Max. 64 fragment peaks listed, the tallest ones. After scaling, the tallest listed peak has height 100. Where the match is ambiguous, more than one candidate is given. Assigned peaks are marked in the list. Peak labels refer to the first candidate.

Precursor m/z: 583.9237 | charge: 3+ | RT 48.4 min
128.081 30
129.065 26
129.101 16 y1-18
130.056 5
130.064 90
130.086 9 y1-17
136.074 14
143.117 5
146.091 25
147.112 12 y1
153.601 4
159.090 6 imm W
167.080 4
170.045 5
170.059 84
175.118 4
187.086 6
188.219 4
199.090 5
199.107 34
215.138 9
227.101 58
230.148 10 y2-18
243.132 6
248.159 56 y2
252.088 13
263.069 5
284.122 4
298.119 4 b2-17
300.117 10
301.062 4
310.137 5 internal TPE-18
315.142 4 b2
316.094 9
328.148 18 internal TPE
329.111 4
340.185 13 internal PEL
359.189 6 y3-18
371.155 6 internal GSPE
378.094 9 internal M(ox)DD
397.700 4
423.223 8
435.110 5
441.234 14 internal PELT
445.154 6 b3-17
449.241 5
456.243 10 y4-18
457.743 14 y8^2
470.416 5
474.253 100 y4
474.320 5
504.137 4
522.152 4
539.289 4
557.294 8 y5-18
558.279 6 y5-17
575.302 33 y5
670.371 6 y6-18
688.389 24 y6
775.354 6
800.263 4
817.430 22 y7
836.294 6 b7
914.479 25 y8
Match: QWM(ox)DDGSPELTPETK, 0.99
Modifications: oxidation on M3 | Elemental formula: C74H112N18O29S | Mass error: -4.0 ppm | Share of listed intensity explained: 46% | Cleavages seen: 8 of 14 | Measured neutral mass: 1748.749 Da

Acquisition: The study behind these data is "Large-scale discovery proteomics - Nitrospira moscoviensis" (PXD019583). The sample is from Nitrospira moscoviensis. Recorded for this sample: run type: fraction series; strain: M-1; genome: NZ_CP011801.1; material: cells; medium: NOB mineral salts medium with nitrite; setting: membrane bioreactor, steady state; extract: soluble protein fraction, high pH reversed-phase fractionated; fraction: high pH fraction 2. Digestion was done with trypsin. Spectra from Q Exactive.